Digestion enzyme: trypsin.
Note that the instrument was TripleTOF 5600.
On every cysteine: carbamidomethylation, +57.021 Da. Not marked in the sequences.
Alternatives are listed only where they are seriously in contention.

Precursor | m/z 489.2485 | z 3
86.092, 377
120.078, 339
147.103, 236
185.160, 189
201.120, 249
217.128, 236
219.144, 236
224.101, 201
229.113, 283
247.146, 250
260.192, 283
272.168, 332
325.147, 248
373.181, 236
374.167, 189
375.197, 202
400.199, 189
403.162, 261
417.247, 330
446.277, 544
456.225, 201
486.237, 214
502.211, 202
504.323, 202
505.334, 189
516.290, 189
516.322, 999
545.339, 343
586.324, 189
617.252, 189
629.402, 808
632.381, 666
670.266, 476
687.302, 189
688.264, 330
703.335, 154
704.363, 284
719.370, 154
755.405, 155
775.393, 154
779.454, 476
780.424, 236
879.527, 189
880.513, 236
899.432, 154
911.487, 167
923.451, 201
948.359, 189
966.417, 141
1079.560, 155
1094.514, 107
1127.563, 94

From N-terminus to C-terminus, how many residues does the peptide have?
Peptide length = 13 residues.

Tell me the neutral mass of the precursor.
The neutral mass is 1464.724 Da, from (m/z − 1.00728) × 3.

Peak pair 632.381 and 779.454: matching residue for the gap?
The difference is 147.073, which corresponds to phenylalanine (F), residue mass 147.068.

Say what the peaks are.
y3 +WIK (446.277), y4 +V (545.339), y5 +S (632.381), y6 +F (779.454), y9 +DAN (1079.560), b5 (502.211), b7 +AN (687.302), b7-NH3 (670.266), a2 (201.120), immonium F (120.078)

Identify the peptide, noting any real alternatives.
LDSADANFSVWIK (confidence 0.99)

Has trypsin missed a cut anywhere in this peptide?
No.

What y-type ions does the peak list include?
y3, y4, y5, y6 and y9.